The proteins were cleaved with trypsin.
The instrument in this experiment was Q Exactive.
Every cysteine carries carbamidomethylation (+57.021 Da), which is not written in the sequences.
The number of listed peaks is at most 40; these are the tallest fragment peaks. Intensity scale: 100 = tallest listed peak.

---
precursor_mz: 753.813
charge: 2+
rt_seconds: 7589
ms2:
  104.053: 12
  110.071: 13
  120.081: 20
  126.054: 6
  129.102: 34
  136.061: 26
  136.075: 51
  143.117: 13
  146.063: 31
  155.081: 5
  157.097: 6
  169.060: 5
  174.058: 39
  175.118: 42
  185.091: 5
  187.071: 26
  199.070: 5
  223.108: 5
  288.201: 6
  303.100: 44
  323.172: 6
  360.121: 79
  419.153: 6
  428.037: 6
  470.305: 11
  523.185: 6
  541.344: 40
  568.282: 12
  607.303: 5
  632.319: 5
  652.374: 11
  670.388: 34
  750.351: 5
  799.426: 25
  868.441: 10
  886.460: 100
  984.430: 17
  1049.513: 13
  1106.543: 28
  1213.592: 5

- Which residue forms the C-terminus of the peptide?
  Arginine, symbol R.

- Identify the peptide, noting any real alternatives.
  [Acetyl]-MEGYSEEAS[Phospho]LLR
ID confidence: very strong

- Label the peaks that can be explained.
  M immonium 104.053, Y immonium 136.075, a1 146.063, internal EG-H2O 169.060, b1 174.058, y1 175.118, internal EG 187.071, y2 288.201, b2 303.100, b3 360.121, y4-H3PO4 470.305, b4 523.185, y5-H3PO4 541.344, y4 568.282, y6-H3PO4 670.388, y6-H2O 750.351, y7-H3PO4 799.426, y8-H3PO4 886.460, y8 984.430, y9-H3PO4 1049.513, y10-H3PO4 1106.543

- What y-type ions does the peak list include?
  y1, y2, y4 and y8.